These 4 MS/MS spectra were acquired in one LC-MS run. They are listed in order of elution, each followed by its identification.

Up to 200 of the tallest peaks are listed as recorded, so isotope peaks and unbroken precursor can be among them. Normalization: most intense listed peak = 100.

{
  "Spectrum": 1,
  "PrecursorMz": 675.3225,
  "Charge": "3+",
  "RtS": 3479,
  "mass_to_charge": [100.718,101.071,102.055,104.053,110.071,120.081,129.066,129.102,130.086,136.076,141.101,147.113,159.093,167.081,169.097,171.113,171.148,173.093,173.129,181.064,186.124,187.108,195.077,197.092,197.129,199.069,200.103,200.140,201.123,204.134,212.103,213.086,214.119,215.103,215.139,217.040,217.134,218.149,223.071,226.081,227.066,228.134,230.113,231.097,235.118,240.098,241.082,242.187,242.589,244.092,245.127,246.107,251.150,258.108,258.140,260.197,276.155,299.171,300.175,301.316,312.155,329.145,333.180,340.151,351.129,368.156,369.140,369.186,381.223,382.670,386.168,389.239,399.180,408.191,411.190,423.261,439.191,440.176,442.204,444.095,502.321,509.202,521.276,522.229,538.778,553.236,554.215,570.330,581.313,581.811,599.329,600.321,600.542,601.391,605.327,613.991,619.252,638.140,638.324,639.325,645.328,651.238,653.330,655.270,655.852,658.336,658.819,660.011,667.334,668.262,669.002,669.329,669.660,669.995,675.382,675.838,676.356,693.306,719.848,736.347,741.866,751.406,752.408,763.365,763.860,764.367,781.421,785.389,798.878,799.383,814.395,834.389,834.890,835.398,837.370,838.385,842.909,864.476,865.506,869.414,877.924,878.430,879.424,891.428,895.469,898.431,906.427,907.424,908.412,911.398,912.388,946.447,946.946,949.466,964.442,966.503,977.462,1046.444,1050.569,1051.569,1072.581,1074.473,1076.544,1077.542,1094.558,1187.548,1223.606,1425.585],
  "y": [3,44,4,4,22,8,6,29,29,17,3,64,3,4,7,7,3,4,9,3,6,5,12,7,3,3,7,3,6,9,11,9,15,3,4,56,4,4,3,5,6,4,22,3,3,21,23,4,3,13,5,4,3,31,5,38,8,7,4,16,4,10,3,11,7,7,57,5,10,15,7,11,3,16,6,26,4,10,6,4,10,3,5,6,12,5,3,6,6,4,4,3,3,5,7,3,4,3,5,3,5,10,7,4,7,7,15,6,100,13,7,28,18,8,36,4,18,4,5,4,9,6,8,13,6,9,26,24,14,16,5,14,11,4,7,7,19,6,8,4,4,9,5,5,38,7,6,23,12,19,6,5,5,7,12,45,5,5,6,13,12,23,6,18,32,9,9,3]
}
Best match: QDLAASTARLGAGCSSMAEGK
Assignment confidence: 0.90
Chemical formula: C80H138N26O31S2; Precursor error: -0.3 ppm; Bond coverage: 10 of 20; Observed mass: 2022.946 Da
Assignments: 147.113 y1, 204.134 y2, 333.180 y3, 669.329 y14^2, 719.848 y15^2, 763.365 y16^2, 798.878 y17^2, 834.389 y18^2, 244.092 b2, 658.336 b14^2, 129.102 y1-H2O, 130.086 y1-NH3, 186.124 y2-H2O, 187.108 y2-NH3, 226.081 b2-H2O, 227.066 b2-NH3, 340.151 b3-NH3, 411.190 b4-NH3, 736.347 b16-H2O^2, 101.071 a1, 102.055 imm E, 104.053 imm M, 763.860 y16^2 13C, 764.367 y16^2 13C2, 799.383 y17^2 13C, 834.890 y18^2 13C, 835.398 y18^2 13C2

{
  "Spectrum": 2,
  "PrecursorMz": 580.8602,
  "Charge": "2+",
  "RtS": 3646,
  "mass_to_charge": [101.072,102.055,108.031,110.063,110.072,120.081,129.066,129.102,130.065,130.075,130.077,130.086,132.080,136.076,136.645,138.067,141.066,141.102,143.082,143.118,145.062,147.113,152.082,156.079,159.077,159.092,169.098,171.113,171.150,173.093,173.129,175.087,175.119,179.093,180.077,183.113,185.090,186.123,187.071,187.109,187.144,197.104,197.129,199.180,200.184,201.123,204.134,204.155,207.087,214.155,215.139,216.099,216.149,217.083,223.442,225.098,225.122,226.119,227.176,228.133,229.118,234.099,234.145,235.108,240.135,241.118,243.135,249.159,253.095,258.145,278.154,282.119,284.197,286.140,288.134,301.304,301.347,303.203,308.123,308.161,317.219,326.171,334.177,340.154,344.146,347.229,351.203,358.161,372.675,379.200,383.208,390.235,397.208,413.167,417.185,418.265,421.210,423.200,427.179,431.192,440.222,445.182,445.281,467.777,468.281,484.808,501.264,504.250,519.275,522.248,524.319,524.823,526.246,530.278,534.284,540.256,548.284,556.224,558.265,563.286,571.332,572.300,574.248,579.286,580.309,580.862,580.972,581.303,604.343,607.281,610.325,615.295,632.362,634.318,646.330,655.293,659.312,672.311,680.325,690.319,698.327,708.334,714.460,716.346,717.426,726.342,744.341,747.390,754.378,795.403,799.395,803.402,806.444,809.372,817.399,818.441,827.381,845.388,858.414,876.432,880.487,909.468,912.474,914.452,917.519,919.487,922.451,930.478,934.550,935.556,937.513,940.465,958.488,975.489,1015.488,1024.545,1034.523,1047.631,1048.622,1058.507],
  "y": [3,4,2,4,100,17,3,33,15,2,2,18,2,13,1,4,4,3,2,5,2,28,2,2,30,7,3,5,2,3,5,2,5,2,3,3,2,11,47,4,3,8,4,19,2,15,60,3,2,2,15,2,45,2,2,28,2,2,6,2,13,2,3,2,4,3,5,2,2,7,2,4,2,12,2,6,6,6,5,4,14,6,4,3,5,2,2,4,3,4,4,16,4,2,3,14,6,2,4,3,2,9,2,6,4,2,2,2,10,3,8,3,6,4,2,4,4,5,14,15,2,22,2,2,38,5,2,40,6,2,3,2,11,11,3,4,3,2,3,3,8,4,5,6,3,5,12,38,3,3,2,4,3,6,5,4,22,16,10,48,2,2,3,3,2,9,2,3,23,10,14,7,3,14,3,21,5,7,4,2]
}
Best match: ILGYIRLGQK
Assignment confidence: 0.90
Chemical formula: C54H93N15O13; Precursor error: -1.6 ppm; Bond coverage: 6 of 9; Observed mass: 1159.706 Da
Assignments: 147.113 y1, 445.281 y4, 714.460 y6, 934.550 y8, 467.777 y8^2, 1047.631 y9, 524.319 y9^2, 227.176 b2, 284.197 b3, 129.102 y1-H2O, 130.086 y1-NH3, 258.145 y2-NH3, 917.519 y8-NH3, 199.180 a2, 580.862 prec^2, 101.072 imm Q, 136.076 imm Y, 200.184 a2 13C, 468.281 y8^2 13C, 524.823 y9^2 13C, 935.556 y8 13C
Probable second peptide in the scan: HSGYLWTIGK (2+, m/z 581.31): 204.134 y2, 225.098 b2, 282.119 b3, 317.219 y3, 418.265 y4, 445.182 b4, 558.265 b5, 604.343 y5, 717.426 y6, 880.487 y7, 937.513 y8, 1024.545 y9

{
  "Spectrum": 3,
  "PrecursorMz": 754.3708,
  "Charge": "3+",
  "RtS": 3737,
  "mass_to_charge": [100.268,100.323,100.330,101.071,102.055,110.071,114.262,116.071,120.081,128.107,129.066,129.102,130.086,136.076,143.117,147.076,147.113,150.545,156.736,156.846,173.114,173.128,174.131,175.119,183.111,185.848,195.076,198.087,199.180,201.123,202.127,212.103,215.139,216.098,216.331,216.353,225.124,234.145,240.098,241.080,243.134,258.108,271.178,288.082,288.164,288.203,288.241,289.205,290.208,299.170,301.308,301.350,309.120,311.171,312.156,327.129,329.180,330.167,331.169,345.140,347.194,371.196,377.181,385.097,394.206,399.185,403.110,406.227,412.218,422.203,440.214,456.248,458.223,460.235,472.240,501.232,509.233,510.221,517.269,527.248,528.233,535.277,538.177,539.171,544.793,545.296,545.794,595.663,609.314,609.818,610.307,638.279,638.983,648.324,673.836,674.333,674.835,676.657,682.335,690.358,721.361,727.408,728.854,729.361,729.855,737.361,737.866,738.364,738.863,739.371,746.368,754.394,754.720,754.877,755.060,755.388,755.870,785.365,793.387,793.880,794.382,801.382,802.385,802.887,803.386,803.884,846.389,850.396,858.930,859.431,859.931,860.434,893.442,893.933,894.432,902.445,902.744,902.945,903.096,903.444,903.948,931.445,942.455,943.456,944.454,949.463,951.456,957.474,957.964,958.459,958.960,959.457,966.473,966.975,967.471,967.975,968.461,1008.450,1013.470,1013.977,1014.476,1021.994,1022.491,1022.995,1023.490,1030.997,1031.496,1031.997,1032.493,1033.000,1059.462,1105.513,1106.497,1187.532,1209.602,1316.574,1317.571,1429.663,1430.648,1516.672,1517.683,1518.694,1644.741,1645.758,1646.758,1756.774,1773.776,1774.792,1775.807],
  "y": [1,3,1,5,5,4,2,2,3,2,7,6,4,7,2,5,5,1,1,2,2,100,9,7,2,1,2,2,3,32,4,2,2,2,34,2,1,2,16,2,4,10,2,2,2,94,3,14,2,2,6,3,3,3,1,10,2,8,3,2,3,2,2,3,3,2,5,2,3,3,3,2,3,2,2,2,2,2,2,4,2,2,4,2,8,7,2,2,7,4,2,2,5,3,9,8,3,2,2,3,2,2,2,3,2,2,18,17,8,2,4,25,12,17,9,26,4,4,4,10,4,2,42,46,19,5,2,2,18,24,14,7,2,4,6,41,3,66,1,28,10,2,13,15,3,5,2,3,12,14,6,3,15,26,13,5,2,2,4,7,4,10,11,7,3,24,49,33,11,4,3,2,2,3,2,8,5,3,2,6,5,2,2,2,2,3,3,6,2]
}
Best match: SIEQSIEQEEGLNRSSADLR
Assignment confidence: 0.99
Chemical formula: C91H153N29O38; Precursor error: -1.1 ppm; Bond coverage: 12 of 19; Observed mass: 2260.091 Da
Assignments: 175.119 y1, 288.203 y2, 648.324 y6, 544.793 y10^2, 609.314 y11^2, 673.836 y12^2, 737.866 y13^2, 802.385 y14^2, 858.930 y15^2, 902.445 y16^2, 966.473 y17^2, 1030.997 y18^2, 201.123 b2, 330.167 b3, 458.223 b4, 271.178 y2-NH3, 394.206 y7-NH3^2, 728.854 y13-H2O^2, 793.387 y14-H2O^2, 793.880 y14-NH3^2, 893.442 y16-H2O^2, 893.933 y16-NH3^2, 957.474 y17-H2O^2, 957.964 y17-NH3^2, 1021.994 y18-H2O^2, 183.111 b2-H2O, 312.156 b3-H2O, 440.214 b4-H2O, 527.248 b5-H2O, 528.233 b5-NH3, 173.128 a2, 198.087 internal QS-H2O, 215.139 internal IE-CO, 216.098 internal QS, 225.124 internal IE-H2O, 240.098 internal EQ-H2O, 243.134 internal IE, 258.108 internal EQ, 311.171 internal QSI-H2O, 327.129 internal EQS-H2O, 329.180 internal QSI, 345.140 internal EQS, 101.071 imm Q, 102.055 imm E, 174.131 a2 13C, 202.127 b2 13C, 289.205 y2 13C, 290.208 y2 13C2, 331.169 b3 13C, 545.296 y10^2 13C, 545.794 y10^2 13C2, 609.818 y11^2 13C, 674.333 y12^2 13C, 674.835 y12^2 13C2, 729.361 y13-H2O^2 13C, 738.364 y13^2 13C, 738.863 y13^2 13C2, 739.371 y13^2 13C3, 794.382 y14-NH3^2 13C, 802.887 y14^2 13C, 803.386 y14^2 13C2, 803.884 y14^2 13C3, 859.431 y15^2 13C, 859.931 y15^2 13C2, 860.434 y15^2 13C3, 894.432 y16-NH3^2 13C, 902.945 y16^2 13C, 903.444 y16^2 13C2, 903.948 y16^2 13C3, 958.459 y17-NH3^2 13C, 958.960 y17-NH3^2 13C2, 959.457 y17-NH3^2 13C3, 966.975 y17^2 13C, 967.471 y17^2 13C2, 967.975 y17^2 13C3, 1022.491 y18-H2O^2 13C, 1022.995 y18-H2O^2 13C2, 1023.490 y18-H2O^2 13C3, 1031.496 y18^2 13C, 1031.997 y18^2 13C2, 1032.493 y18^2 13C3

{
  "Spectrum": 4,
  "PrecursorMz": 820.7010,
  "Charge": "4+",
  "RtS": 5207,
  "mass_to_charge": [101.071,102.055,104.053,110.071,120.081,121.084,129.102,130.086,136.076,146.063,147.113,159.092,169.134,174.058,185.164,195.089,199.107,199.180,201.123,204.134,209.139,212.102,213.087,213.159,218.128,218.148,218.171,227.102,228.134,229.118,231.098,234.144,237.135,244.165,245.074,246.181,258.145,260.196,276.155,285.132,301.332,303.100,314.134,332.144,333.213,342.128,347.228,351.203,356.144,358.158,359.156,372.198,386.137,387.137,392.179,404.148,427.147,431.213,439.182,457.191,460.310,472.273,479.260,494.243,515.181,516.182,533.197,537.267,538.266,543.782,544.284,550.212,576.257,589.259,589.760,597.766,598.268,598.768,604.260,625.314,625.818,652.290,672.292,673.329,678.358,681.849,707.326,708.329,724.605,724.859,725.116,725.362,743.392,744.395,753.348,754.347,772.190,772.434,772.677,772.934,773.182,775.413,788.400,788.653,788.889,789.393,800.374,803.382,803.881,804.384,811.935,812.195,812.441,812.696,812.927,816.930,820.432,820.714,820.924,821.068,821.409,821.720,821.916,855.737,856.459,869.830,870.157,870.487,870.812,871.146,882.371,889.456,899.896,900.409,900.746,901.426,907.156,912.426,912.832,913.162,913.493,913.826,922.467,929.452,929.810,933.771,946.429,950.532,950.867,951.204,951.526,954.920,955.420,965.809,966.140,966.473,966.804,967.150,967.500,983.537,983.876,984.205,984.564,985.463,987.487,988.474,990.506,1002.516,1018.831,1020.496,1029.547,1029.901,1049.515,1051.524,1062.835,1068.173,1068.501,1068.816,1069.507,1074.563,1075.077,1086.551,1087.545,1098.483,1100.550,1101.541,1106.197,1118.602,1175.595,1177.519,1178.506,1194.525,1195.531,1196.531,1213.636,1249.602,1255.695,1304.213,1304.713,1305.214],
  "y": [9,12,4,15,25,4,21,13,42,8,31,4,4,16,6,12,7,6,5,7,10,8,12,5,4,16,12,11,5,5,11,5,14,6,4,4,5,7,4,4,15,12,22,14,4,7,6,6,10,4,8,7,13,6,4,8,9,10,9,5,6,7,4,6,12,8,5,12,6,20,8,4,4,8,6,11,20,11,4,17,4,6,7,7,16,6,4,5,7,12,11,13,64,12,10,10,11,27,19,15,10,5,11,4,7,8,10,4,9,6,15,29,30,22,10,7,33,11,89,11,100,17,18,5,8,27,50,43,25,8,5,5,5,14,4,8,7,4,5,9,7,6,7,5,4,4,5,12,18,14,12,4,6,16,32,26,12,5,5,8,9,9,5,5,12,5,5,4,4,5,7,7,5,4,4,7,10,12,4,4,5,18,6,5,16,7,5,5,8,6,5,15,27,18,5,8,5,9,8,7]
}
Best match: GHHVLEPPVITEQSPRRLVVFPTDDISLK
Assignment confidence: 0.90
Chemical formula: C148H239N41O43; Precursor error: -0.8 ppm; Bond coverage: 12 of 28; Observed mass: 3278.775 Da
Assignments: 147.113 y1, 260.196 y2, 347.228 y3, 460.310 y4, 1255.695 y22^2, 1304.213 y23^2, 869.830 y23^3, 912.832 y24^3, 950.532 y25^3, 983.537 y26^3, 195.089 b2, 332.144 b3, 431.213 b4, 673.329 b6, 889.456 b16^2, 967.500 b17^2, 129.102 y1-H2O, 130.086 y1-NH3, 314.134 b3-H2O, 101.071 imm Q, 102.055 imm E, 110.071 imm H, 120.081 imm F, 121.084 imm F 13C, 870.157 y23^3 13C, 870.487 y23^3 13C2, 913.162 y24^3 13C, 913.493 y24^3 13C2, 913.826 y24^3 13C3, 950.867 y25^3 13C, 951.204 y25^3 13C2, 983.876 y26^3 13C, 984.205 y26^3 13C2, 1304.713 y23^2 13C, 1305.214 y23^2 13C2

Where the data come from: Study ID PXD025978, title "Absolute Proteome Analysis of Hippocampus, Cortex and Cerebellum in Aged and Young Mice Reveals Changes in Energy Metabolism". Sample species: Mus musculus. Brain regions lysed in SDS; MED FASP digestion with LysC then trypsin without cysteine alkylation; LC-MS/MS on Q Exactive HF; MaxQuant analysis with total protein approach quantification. Recorded for this sample: strain: C57BL/10J; extract: SDS lysate, MED FASP LysC and trypsin digest. Protease for the digest: trypsin. Fragment spectra were generated by HCD and measured on Q Exactive HF.